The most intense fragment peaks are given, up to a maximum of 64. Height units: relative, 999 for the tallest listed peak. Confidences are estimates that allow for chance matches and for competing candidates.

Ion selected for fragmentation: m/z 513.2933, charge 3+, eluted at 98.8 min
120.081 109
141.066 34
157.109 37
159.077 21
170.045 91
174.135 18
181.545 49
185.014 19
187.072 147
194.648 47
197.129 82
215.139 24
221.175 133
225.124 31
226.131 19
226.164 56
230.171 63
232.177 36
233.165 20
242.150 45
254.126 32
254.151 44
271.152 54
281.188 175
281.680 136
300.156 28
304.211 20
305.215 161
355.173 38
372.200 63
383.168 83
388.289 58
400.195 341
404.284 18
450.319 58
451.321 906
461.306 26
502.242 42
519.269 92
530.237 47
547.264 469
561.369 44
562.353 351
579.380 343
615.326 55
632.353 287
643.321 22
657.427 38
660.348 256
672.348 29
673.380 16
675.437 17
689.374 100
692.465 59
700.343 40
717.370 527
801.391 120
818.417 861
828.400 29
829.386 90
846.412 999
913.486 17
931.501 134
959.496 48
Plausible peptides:
1) RNEFLGELQK[TMTpro] [99%]
Chemical formula: C62[13C]7H113N17[15N]2O20
Calculated mass: 1536.8585 Da
Mass error: -0.3 ppm
Matched intensity: 83%
Observed mass: 1536.858 Da
Explained peaks: 120.081 -> imm F | 159.077 -> internal-GE-28 | 187.072 -> internal-GE | 226.164 -> y1^2 | 242.150 -> internal-LQ | 254.126 -> b2-17 | 271.152 -> b2 | 281.680 -> y2-17^2 | 300.156 -> internal-LGE | 305.215 -> tag ion | 372.200 -> a3 | 383.168 -> b3-17 | 400.195 -> b3 | 451.321 -> y1 | 519.269 -> a4 | 530.237 -> b4-17 | 547.264 -> b4 | 561.369 -> y2-18 | 562.353 -> y2-17 | 579.380 -> y2 | 632.353 -> a5 | 643.321 -> b5-17 | 660.348 -> b5 | 675.437 -> y3-17 | 689.374 -> a6 | 692.465 -> y3 | 700.343 -> b6-17 | 717.370 -> b6 | 818.417 -> a7 | 828.400 -> b7-18 | 829.386 -> b7-17 | 846.412 -> b7 | 931.501 -> a8 | 959.496 -> b8

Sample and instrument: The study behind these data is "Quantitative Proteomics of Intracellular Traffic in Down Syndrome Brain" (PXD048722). The sample was obtained from Mus musculus. The sample: strain: Ts65Dn x B6C3F1 offspring; material: cerebral cortex synaptic fraction; extract: Triton-insoluble synaptic fraction. Cleaved with trypsin. Data were collected on Orbitrap Fusion.